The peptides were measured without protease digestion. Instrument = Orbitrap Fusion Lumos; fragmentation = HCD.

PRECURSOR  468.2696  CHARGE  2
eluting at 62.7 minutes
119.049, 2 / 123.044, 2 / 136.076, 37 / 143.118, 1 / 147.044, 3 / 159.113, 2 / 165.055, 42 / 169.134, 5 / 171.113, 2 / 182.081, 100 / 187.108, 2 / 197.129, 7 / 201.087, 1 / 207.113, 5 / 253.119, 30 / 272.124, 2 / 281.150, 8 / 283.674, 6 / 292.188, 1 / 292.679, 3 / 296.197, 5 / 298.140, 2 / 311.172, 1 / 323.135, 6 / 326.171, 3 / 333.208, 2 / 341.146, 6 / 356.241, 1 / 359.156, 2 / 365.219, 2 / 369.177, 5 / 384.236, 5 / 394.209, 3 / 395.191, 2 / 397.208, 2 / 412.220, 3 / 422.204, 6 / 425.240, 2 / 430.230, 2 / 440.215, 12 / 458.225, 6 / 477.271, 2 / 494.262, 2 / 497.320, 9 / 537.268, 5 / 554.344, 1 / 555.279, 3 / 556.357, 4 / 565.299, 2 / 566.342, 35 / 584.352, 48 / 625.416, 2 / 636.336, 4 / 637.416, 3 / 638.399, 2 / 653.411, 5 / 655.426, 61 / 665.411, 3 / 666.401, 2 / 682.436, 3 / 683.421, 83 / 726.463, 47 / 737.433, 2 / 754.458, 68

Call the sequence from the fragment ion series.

The precursor sits at m/z 468.2696 with charge 2+, so the neutral mass is 934.525 Da.

b ladder, read from the N-terminal end, beginning with a proton (1.007):
b(n) 384.236: +383.229 = an unread stretch
b(n) 497.320: +113.084 = L/I
b(n) 584.352: +87.032 = S
b(n) 683.421: +99.069 = V
b(n) 754.458: +71.037 = A
Subtract the last b ion from the whole peptide (MH+, less water): 163.06 = Y

Together the steps give [383.229]LSVAY, with each open stretch written as its mass. Mass does not tell L from I, so L stands for either.

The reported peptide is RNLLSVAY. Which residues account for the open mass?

RNL accounts for the 383.229 gap (calc. 383.228).
Peptide mass: 934.524 Da (calculated).

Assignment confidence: 99%
Explained peaks:
- imm. Y, 136.08
- internal VA-CO, 143.12
- internal SV-CO, 159.11
- internal VA, 171.11
- y1, 182.08
- internal SV, 187.11
- y2, 253.12
- b5-H2O²⁺, 283.67
- b5²⁺, 292.68
- b6-H2O²⁺, 333.21
- a3, 356.24
- b3, 384.24
- b4, 497.32
- a5, 556.36
- b5-H2O, 566.34
- b5, 584.35
- a6, 655.43
- b6-H2O, 665.41
- b6-NH3, 666.40
- b6, 683.42
- a7, 726.46
- b7-NH3, 737.43
- b7, 754.46